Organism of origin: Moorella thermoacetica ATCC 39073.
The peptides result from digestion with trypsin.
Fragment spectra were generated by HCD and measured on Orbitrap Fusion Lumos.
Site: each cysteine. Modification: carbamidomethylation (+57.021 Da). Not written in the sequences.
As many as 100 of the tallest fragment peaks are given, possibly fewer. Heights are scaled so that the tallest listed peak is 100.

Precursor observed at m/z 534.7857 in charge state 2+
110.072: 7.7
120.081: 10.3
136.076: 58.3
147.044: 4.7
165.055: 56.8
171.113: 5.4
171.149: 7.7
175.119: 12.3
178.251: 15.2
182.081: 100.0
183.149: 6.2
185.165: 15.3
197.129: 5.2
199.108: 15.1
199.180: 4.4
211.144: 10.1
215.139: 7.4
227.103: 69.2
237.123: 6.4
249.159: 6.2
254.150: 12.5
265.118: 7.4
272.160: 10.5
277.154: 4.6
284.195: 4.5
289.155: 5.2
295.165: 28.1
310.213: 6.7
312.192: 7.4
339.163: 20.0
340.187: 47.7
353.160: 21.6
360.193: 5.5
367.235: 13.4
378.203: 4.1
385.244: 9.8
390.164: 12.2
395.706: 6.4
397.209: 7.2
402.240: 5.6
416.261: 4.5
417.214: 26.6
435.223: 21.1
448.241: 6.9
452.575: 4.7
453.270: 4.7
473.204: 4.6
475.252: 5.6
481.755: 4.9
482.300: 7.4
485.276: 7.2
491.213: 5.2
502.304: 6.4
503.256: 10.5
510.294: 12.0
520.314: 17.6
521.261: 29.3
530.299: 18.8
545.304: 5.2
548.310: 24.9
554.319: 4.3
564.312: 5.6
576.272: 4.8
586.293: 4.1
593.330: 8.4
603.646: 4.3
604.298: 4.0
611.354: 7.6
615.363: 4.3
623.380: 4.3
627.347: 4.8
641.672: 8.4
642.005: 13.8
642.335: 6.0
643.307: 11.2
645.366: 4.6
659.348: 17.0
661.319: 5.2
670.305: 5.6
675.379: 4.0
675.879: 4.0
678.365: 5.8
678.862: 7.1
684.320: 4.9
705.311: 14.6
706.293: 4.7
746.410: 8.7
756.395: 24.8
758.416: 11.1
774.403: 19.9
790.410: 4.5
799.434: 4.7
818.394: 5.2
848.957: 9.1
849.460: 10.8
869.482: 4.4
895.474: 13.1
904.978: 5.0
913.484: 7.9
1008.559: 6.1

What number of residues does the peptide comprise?
Residues: 9.

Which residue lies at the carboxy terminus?
Y, that is, tyrosine.

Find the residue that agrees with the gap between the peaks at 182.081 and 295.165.
The gap is 113.084, which matches leucine or isoleucine (L/I), residue mass 113.084.

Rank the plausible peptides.
LGITYPEIY - 99%

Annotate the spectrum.
182.081 [y1]; 295.165 [y2]; 521.261 [y4]; 684.320 [y5]; 171.113 [b2]; 284.195 [b3]; 385.244 [b4]; 548.310 [b5]; 645.366 [b6]; 774.403 [b7]; 277.154 [y2-H2O]; 367.235 [b4-H2O]; 530.299 [b5-H2O]; 627.347 [b6-H2O]; 756.395 [b7-H2O]; 869.482 [b8-H2O]; 520.314 [a5]; 746.410 [a7]; 254.150 [internal GIT-H2O]; 272.160 [internal GIT]; 340.187 [internal PEI]; 360.193 [internal ITY-H2O]; 378.203 [internal ITY]; 390.164 [internal YPE]; 435.223 [internal GITY]; 475.252 [internal ITYP]; 491.213 [internal TYPE]; 136.076 [Y immonium]

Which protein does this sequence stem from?
Pyruvate, phosphate dikinase (Moth_0607, Q2RKV2), residues 676 to 684 (not unique: other genes encoding it, 1).

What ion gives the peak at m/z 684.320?
m/z 684.320 is y5: the last 5 residues (YPEIY), charge 1+.

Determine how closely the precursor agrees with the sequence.
The error is +2.7 ppm relative to the theoretical m/z of 534.7842.